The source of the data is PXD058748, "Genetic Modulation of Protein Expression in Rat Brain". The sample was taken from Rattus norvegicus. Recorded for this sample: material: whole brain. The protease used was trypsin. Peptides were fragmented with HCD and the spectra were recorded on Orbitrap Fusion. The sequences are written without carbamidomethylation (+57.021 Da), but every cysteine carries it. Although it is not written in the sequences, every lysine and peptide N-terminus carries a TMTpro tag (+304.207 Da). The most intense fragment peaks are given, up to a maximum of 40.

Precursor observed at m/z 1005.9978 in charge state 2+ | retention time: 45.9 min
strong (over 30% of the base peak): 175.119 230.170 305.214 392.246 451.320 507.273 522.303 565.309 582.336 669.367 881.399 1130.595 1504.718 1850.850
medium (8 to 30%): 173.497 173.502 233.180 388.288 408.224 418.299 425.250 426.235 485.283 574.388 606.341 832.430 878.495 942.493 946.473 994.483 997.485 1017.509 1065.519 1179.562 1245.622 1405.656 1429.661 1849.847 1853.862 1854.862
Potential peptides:
* SDVCDLANYSPPVNR, 0.99
Mods: only the fixed ones
Cleavages seen: 12 of 14
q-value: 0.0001
Protein's organism: Rattus norvegicus
Precursor neutral mass: 2009.981 Da
Order taken from the database: P12-N14
Peaks accounted for: 175.119 = y1, 305.214 = tag ion, 392.246 = b1, 408.224 = int. PPVN, 485.283 = y4, 507.273 = b2, 565.309 = y5-NH3, 582.336 = y5, 606.341 = b3, 669.367 = y6, 832.430 = y7, 881.399 = b5, 946.473 = y8, 994.483 = b6, 997.485 = p-NH3 2+, 1017.509 = y9, 1065.519 = b7, 1130.595 = y10, 1179.562 = b8, 1245.622 = y11, 1405.656 = y12, 1429.661 = b10, 1504.718 = y13